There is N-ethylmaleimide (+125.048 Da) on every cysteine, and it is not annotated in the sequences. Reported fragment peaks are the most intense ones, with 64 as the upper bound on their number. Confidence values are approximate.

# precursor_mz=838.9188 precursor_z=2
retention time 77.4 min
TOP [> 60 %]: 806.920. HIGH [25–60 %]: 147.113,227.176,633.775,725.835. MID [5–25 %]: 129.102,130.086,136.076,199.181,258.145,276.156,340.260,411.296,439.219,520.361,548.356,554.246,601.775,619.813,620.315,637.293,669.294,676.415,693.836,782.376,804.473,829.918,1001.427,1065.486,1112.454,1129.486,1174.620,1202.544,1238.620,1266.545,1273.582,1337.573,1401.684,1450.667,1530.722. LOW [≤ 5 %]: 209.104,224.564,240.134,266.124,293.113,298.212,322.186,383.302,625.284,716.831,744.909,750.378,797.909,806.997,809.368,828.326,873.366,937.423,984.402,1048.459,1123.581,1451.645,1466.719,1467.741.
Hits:
1. LLLAHQQM[Oxidation]TADYEK (confidence 99%)
Modifications: oxidation on M8
Explained intensity: 95%
Bond coverage: 12 of 13
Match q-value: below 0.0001
Source protein: Kinesin heavy chain (Khc, P17210)
Observed mass: 1675.823 Da
Ion assignments: prec-CH4SO 2+ (806.920), b(2) (227.176), y(10) 2+ (633.775), y(12) 2+ (725.835), y(1) (147.113), y(11) 2+ (669.294), y(3) (439.219), y(2) (276.156), b(11) (1238.620), y(10) (1266.545), b(3) (340.260), a(2) (199.181), y(9) (1129.486), prec-H2O 2+ (829.918), b(6) (676.415), y(2)-H2O (258.145), b(5) (548.356), y(1)-H2O (129.102), y(1)-NH3 (130.086), immonium Y (136.076), y(11) (1337.573), y(12)-CH4SO 2+ (693.836), y(10)-CH4SO (1202.544), b(11)-CH4SO (1174.620), a(5) (520.361), b(7) (804.473), b(13) (1530.722), y(4) (554.246), y(13) 2+ (782.376), b(11) 2+ isotope (620.315), b(12) (1401.684), y(10)-CH4SO 2+ (601.775), b(11) 2+ (619.813), y(11)-CH4SO 2+ (637.293), b(4) (411.296), y(9)-CH4SO (1065.486), y(11)-CH4SO (1273.582), y(9)-NH3 (1112.454), y(8) (1001.427), y(12) (1450.667), y(7) (873.366), y(12)-H2O 2+ (716.831), y(13)-CH4SO 2+ (750.378), int LLA (298.212), y(5) (625.284), int YE (293.113), y(8)-CH4SO (937.423), y(7)-CH4SO (809.368), int HQ (266.124), y(8)-NH3 (984.402), int AH (209.104), b(13)-CH4SO (1466.719), int LAH (322.186), a(4) (383.302)

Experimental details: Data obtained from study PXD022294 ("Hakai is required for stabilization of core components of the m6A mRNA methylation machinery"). The sample was prepared from Drosophila melanogaster. The sample: strain: S2R+; material: cells; genotype: control knockdown (lacZ dsRNA). Proteins were subjected to digestion with trypsin. Run on Q Exactive Plus, fragmented with HCD.